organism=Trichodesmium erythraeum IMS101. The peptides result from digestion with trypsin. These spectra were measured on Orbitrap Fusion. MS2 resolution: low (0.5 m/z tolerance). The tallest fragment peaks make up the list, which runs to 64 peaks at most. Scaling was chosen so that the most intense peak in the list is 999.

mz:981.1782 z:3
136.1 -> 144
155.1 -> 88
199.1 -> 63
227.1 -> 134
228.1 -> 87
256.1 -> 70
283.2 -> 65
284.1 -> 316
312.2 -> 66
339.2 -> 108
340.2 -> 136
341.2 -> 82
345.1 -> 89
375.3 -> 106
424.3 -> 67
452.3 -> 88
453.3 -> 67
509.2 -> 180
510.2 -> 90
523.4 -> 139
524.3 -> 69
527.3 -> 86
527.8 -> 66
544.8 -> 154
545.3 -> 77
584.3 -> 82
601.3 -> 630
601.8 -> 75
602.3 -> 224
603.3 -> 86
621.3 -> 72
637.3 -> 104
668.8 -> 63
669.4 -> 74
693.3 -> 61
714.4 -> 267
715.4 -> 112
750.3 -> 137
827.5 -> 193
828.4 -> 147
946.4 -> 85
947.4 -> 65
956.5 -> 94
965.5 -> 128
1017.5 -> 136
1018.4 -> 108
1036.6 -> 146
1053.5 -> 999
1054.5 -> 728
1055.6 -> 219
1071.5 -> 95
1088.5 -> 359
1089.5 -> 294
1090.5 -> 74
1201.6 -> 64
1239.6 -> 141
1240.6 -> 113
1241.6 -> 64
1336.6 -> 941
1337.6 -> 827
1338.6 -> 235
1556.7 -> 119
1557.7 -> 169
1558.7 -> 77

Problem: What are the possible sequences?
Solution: {"ISEQYEPVAAIAIGYPGEPEILPESLR": "firm"}

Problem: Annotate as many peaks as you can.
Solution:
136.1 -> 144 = Imm-Y
155.1 -> 88 = ?
199.1 -> 63 = ?
227.1 -> 134 = ?
228.1 -> 87 = ?
256.1 -> 70 = ?
283.2 -> 65 = ?
284.1 -> 316 = ?
312.2 -> 66 = b3-H2O
339.2 -> 108 = ?
340.2 -> 136 = ?
341.2 -> 82 = ?
345.1 -> 89 = ?
375.3 -> 106 = y3
424.3 -> 67 = b7^2+
452.3 -> 88 = ?
453.3 -> 67 = ?
509.2 -> 180 = b9^2+
510.2 -> 90 = ?
523.4 -> 139 = ?
524.3 -> 69 = ?
527.3 -> 86 = y9^2+
527.8 -> 66 = ?
544.8 -> 154 = b10^2+
545.3 -> 77 = ?
584.3 -> 82 = y5-NH3
601.3 -> 630 = y5
601.8 -> 75 = ?
602.3 -> 224 = ?
603.3 -> 86 = ?
621.3 -> 72 = b5
637.3 -> 104 = ?
668.8 -> 63 = y12^2+
669.4 -> 74 = ?
693.3 -> 61 = b13^2+
714.4 -> 267 = y6
715.4 -> 112 = y6 isotope
750.3 -> 137 = b6 or y13^2+
827.5 -> 193 = y7
828.4 -> 147 = ?
946.4 -> 85 = b8
947.4 -> 65 = b8 isotope
956.5 -> 94 = y8
965.5 -> 128 = ?
1017.5 -> 136 = b9
1018.4 -> 108 = b9 isotope
1036.6 -> 146 = y9-NH3
1053.5 -> 999 = y9
1054.5 -> 728 = y9 isotope
1055.6 -> 219 = ?
1071.5 -> 95 = b10-NH3
1088.5 -> 359 = b10
1089.5 -> 294 = b10 isotope
1090.5 -> 74 = ?
1201.6 -> 64 = b11
1239.6 -> 141 = y11
1240.6 -> 113 = y11 isotope
1241.6 -> 64 = ?
1336.6 -> 941 = y12
1337.6 -> 827 = y12 isotope
1338.6 -> 235 = ?
1556.7 -> 119 = y14
1557.7 -> 169 = ?
1558.7 -> 77 = ?

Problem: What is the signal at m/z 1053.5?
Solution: It is y9 at m/z 1053.5: the last 9 residues (PEILPESLR), charge 1+.

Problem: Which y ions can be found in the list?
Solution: y3, y5, y6, y7, y8, y9, y11, y12 and y14.

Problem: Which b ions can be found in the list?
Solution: b5, b7, b8, b9, b10, b11 and b13.